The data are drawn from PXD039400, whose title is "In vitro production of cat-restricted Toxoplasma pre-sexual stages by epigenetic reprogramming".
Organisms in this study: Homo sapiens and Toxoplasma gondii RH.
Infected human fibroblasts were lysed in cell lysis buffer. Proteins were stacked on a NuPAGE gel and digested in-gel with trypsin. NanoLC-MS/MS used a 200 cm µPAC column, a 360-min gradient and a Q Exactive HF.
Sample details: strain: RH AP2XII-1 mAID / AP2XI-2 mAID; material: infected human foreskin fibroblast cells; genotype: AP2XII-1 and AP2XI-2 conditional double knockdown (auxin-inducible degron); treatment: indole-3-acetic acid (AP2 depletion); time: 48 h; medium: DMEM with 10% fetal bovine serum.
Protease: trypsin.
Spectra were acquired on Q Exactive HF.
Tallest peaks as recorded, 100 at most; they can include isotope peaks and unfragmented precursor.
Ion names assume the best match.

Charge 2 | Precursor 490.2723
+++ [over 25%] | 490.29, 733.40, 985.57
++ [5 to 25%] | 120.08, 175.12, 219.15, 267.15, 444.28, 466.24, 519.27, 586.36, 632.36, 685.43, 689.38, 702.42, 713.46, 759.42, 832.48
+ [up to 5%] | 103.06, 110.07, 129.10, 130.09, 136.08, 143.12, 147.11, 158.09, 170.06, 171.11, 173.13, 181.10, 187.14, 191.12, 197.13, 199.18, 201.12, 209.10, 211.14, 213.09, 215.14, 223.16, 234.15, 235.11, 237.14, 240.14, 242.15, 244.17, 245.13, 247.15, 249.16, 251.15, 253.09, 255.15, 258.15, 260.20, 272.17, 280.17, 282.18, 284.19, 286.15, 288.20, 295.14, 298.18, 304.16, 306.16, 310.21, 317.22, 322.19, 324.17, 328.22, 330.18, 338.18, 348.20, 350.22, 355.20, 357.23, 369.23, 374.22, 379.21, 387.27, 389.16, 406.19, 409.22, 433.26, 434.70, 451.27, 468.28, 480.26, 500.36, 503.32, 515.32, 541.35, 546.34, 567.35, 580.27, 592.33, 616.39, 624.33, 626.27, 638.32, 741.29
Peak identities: 120.08 Imm-F, 158.09 y1-NH3, 173.13 int VT-CO, 175.12 y1, 187.14 int TL-CO, 197.13 int TL-H2O, 201.12 int VT, 215.14 int TL, 219.15 a2, 247.15 b2, 310.21 int TLL-H2O, 328.22 int TLL, 330.18 b3-H2O, 348.20 b3, 389.16 y3-NH3, 406.19 y3, 519.27 y4, 632.36 y5, 733.40 y6, 832.48 y7
Interpretation: FVTLLC[+57.0215]AR - strong
Modified residues: carbamidomethylation on C6; Chemical formula: C44H74N12O11S; Theoretical neutral mass: 978.5321 Da; Taxon: Toxoplasma gondii; Residues the ladder does not order: C6-A7